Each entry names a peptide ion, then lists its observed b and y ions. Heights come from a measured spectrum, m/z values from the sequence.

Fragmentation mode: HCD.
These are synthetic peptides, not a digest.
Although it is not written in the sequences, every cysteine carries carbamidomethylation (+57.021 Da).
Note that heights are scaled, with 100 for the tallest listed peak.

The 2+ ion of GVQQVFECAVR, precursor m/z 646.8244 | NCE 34
peak 157.097 15 b2 / peak 175.119 45 y1 / peak 274.187 6 y2
peak 285.156 17 b3 / peak 345.224 4 y3 / peak 391.187 2 y6++
peak 413.214 6 b4 / peak 505.255 25 y4 / peak 512.283 5 b5
peak 634.298 31 y5 / peak 781.366 100 y6 / peak 880.435 58 y7
peak 1008.493 48 y8 / peak 1136.552 12 y9

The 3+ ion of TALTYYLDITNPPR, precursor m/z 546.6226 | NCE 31
peak 173.092 42 b2 / peak 175.119 85 y1 / peak 185.116 10 y3++
peak 272.172 18 y2 / peak 286.176 19 b3 / peak 292.661 1 y5++
peak 369.224 100 y3 / peak 387.224 16 b4 / peak 483.267 53 y4
peak 550.287 5 b5 / peak 584.315 89 y5 / peak 697.399 13 y6
peak 713.350 16 b6 / peak 812.426 40 y7 / peak 925.510 12 y8
peak 941.461 11 b8 / peak 1088.573 4 y9

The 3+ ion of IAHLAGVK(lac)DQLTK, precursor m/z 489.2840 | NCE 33
peak 147.113 36 y1 / peak 185.128 5 b2 / peak 248.160 51 y2
peak 322.187 82 b3 / peak 361.245 30 y3 / peak 402.727 15 y6++
peak 431.761 2 b8++ / peak 435.271 23 b4 / peak 452.261 2 y7++
peak 489.274 8 b9++ / peak 489.303 18 y4 / peak 506.309 26 b5
peak 553.304 2 b10++ / peak 563.330 83 b6 / peak 604.330 100 y5
peak 662.398 46 b7 / peak 804.446 77 y6 / peak 862.515 5 b8
peak 960.536 6 y8 / peak 977.541 5 b9 / peak 1031.573 7 y9
peak 1105.600 4 b10 / peak 1144.657 6 y10

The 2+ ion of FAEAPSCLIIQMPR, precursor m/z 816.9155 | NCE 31
peak 175.119 16 y1 / peak 219.113 64 b2 / peak 272.172 28 y2
peak 348.155 47 b3 / peak 403.212 13 y3 / peak 419.193 12 b4
peak 435.765 1 y7++ / peak 516.245 1 b5 / peak 531.271 21 y4
peak 559.296 2 y9++ / peak 603.277 2 b6 / peak 607.823 23 y10++
peak 643.341 10 y11++ / peak 644.355 31 y5 / peak 757.439 33 y6
peak 763.308 1 b7 / peak 870.523 11 y7 / peak 876.392 4 b8
peak 1030.554 12 y8 / peak 1117.586 11 y9 / peak 1214.638 100 y10
peak 1230.619 2 b11 / peak 1285.676 6 y11 / peak 1414.718 1 y12
peak 1485.755 2 y13

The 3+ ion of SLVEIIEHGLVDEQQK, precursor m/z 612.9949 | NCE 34
peak 147.113 13 y1 / peak 201.123 100 b2 / peak 275.171 8 y2
peak 300.192 9 b3 / peak 324.153 3 y5++ / peak 403.230 6 y3
peak 429.234 4 b4 / peak 527.270 26 y9++ / peak 532.273 21 y4
peak 591.791 6 y10++ / peak 647.299 27 y5 / peak 648.333 11 y11++
peak 704.875 16 y12++ / peak 746.368 22 y6 / peak 769.396 18 y13++
peak 818.931 18 y14++ / peak 859.452 11 y7 / peak 916.473 54 y8
peak 978.525 3 b9 / peak 1053.532 33 y9 / peak 1182.575 18 y10
peak 1295.659 9 y11 / peak 1408.743 3 y12

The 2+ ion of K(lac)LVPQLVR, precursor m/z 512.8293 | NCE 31
peak 175.119 10 y1 / peak 274.187 2 y2 / peak 306.695 7 y5++
peak 314.207 39 b2 / peak 319.697 1 b5++ / peak 356.229 3 y6++
peak 376.239 1 b6++ / peak 387.271 2 y3 / peak 413.276 26 b3
peak 510.329 1 b4 / peak 515.330 2 y4 / peak 612.383 100 y5
peak 638.387 1 b5 / peak 711.451 47 y6 / peak 751.471 1 b6
peak 824.535 10 y7 / peak 850.540 1 b7

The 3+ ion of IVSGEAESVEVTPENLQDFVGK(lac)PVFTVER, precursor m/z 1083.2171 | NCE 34
peak 175.119 20 y1 / peak 202.119 1 y3++ / peak 213.160 5 b2
peak 300.192 2 b3 / peak 304.162 8 y2 / peak 357.213 6 b4
peak 403.230 5 y3 / peak 424.237 2 y7++ / peak 486.256 3 b5
peak 504.278 13 y4 / peak 524.295 2 y8++ / peak 557.293 5 b6
peak 651.346 13 y5 / peak 686.336 5 b7 / peak 750.414 3 y6
peak 773.368 4 b8 / peak 847.467 100 y7 / peak 872.436 3 b9
peak 1001.479 8 b10 / peak 1047.583 11 y8 / peak 1100.547 3 b11
peak 1104.605 80 y9 / peak 1201.595 5 b12 / peak 1203.673 23 y10
peak 1350.742 13 y11 / peak 1465.769 14 y12 / peak 1593.827 6 y13

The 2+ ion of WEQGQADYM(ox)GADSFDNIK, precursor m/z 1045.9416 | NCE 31
peak 147.113 59 y1 / peak 260.197 29 y2 / peak 316.129 94 b2
peak 374.240 44 y3 / peak 444.188 63 b3 / peak 483.730 1 y9++
peak 489.267 44 y4 / peak 501.209 44 b4 / peak 629.268 36 b5
peak 636.335 35 y5 / peak 638.779 10 y11++ / peak 696.293 1 y12++
peak 700.305 24 b6 / peak 723.367 82 y6 / peak 815.332 9 b7
peak 824.351 8 y15++ / peak 838.394 52 y7 / peak 888.381 10 y16++
peak 909.431 15 y8 / peak 952.902 4 y17++ / peak 966.453 100 y9
peak 978.395 7 b8 / peak 1113.488 48 y10 / peak 1125.431 5 b9
peak 1253.489 7 b11 / peak 1276.551 50 y11 / peak 1368.516 6 b12
peak 1391.578 43 y12 / peak 1455.548 2 b13 / peak 1462.615 56 y13
peak 1590.674 5 y14 / peak 1647.696 24 y15 / peak 1775.754 5 y16
peak 1831.686 1 b16 / peak 1944.771 2 b17

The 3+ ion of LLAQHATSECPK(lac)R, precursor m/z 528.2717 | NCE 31
peak 175.119 100 y1 / peak 227.175 52 b2 / peak 236.648 16 y3++
peak 282.169 9 b5++ / peak 298.213 6 b3 / peak 316.663 2 y4++
peak 368.211 11 b7++ / peak 375.235 15 y2 / peak 472.288 66 y3
peak 556.264 76 b10++ / peak 563.330 1 b5 / peak 604.790 1 b11++
peak 634.367 3 b6 / peak 678.820 3 y11++ / peak 735.362 4 y12++

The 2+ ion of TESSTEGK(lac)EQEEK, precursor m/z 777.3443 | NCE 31
peak 231.098 100 b2 / peak 276.155 12 y2 / peak 318.130 17 b3
peak 405.198 23 y3 / peak 506.209 12 b5 / peak 575.249 8 b10++
peak 575.267 8 y9++ / peak 639.770 8 b11++ / peak 662.299 39 y5
peak 692.273 7 b7 / peak 862.415 17 y6 / peak 919.437 63 y7
peak 1048.479 19 y8 / peak 1149.527 26 y9 / peak 1236.559 9 y10
peak 1323.591 33 y11

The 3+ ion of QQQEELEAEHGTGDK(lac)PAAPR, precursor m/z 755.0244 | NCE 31
peak 172.108 1 y3++ / peak 175.119 24 y1 / peak 256.153 33 y5++
peak 257.124 43 b2 / peak 272.172 38 y2 / peak 343.209 15 y3
peak 356.211 4 y6++ / peak 385.183 8 b3 / peak 414.246 12 y4
peak 492.759 3 y9++ / peak 511.299 100 y5 / peak 514.226 4 b4
peak 521.270 3 y10++ / peak 589.799 53 y11++ / peak 611.770 1 b10++
peak 640.281 2 b11++ / peak 643.268 1 b5 / peak 654.321 7 y12++
peak 689.839 54 y13++ / peak 711.415 99 y6 / peak 776.829 3 b14++
peak 810.902 75 y15++ / peak 826.442 10 y7 / peak 875.424 33 y16++
peak 876.887 2 b15++ / peak 883.463 38 y8 / peak 885.395 2 b7
peak 939.945 41 y17++ / peak 956.432 1 b8 / peak 960.932 2 b17++
peak 984.511 24 y9 / peak 996.451 16 b18++ / peak 1003.974 30 y18++
peak 1041.532 79 y10 / peak 1068.004 6 y19++ / peak 1085.475 1 b9
peak 1178.591 21 y11 / peak 1307.634 8 y12 / peak 1378.671 4 y13
peak 1437.624 1 b13 / peak 1507.714 1 y14 / peak 1620.798 1 y15
peak 1749.840 1 y16

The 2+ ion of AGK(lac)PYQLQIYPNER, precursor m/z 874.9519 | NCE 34
peak 129.066 5 b2 / peak 175.119 22 y1 / peak 304.162 3 y2
peak 329.182 66 b3 / peak 418.204 4 y3 / peak 426.235 2 b4
peak 515.257 61 y4 / peak 589.298 5 b5 / peak 678.321 65 y5
peak 710.865 4 y11++ / peak 791.405 33 y6 / peak 830.441 5 b7
peak 919.463 56 y7 / peak 1032.547 56 y8 / peak 1160.606 29 y9
peak 1323.669 18 y10 / peak 1420.722 100 y11

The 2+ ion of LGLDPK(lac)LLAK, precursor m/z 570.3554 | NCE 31
peak 147.113 30 y1 / peak 171.113 49 b2 / peak 218.150 18 y2
peak 284.197 13 b3 / peak 322.721 3 y5++ / peak 331.234 4 y3
peak 371.247 23 y6++ / peak 399.224 14 b4 / peak 428.761 10 y7++
peak 444.318 9 y4 / peak 644.434 4 y5 / peak 696.393 3 b6
peak 741.487 100 y6 / peak 809.477 7 b7 / peak 856.514 48 y7
peak 969.598 4 y8 / peak 993.598 1 b9 / peak 1026.619 20 y9

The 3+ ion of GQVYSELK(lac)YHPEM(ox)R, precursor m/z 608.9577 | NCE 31
peak 175.119 99 y1 / peak 186.087 100 b2 / peak 285.156 14 b3
peak 322.154 8 y2 / peak 343.158 1 y5++ / peak 424.690 5 y6++
peak 448.219 2 b4 / peak 451.197 3 y3 / peak 524.748 3 y7++
peak 548.250 30 y4 / peak 639.312 2 b10++ / peak 645.811 1 y9++
peak 685.309 16 y5 / peak 687.838 1 b11++ / peak 689.327 20 y10++
peak 770.859 15 y11++ / peak 820.393 6 y12++ / peak 848.372 21 y6
peak 1048.488 7 y7 / peak 1290.615 4 y9